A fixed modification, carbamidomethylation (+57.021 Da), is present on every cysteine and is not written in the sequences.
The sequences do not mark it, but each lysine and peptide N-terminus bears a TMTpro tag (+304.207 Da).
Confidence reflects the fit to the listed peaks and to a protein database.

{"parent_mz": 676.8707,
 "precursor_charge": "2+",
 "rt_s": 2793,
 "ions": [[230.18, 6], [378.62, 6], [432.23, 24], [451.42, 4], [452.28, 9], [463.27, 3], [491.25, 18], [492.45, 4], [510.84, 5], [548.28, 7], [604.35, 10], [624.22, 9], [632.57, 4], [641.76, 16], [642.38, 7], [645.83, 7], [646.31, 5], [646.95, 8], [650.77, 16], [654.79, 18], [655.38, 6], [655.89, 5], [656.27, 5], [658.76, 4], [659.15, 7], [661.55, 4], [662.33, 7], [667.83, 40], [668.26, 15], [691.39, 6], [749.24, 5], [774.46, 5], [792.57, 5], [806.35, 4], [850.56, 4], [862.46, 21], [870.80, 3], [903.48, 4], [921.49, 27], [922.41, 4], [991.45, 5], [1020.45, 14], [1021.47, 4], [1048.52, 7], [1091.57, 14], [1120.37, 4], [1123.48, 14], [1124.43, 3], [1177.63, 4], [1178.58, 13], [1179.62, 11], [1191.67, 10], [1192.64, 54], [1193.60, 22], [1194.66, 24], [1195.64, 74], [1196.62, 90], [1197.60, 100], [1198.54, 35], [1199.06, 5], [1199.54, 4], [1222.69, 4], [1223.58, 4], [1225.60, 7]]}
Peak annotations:
y4	432.23
a2	463.27
b2	491.25
b2 isotope	492.45
b3	604.35
y6	662.33
precursor-H2O^2	667.83
b4	691.39
b5-H2O	774.46
y8	862.46
b6-H2O	903.48
b6	921.49
b6 isotope	922.41
y9	991.45
b7	1020.45
b7 isotope	1021.47
b8	1091.57
b9	1178.58
b9 isotope	1179.62
First choice: GELSTEVASR
Posterior probability: 99%
Competing matches: none close
Mods: only the fixed ones | Explained intensity: 26% | Bonds covered: 8 of 9 | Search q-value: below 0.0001 | Residues the ladder does not order: T5-E6

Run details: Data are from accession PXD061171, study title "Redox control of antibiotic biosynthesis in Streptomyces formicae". Taxonomy: Streptomyces formicae. Digested with trypsin. Fragmentation was carried out by CID, with Orbitrap Eclipse as the instrument. Fragment masses are of low resolution, good to about 0.5 m/z.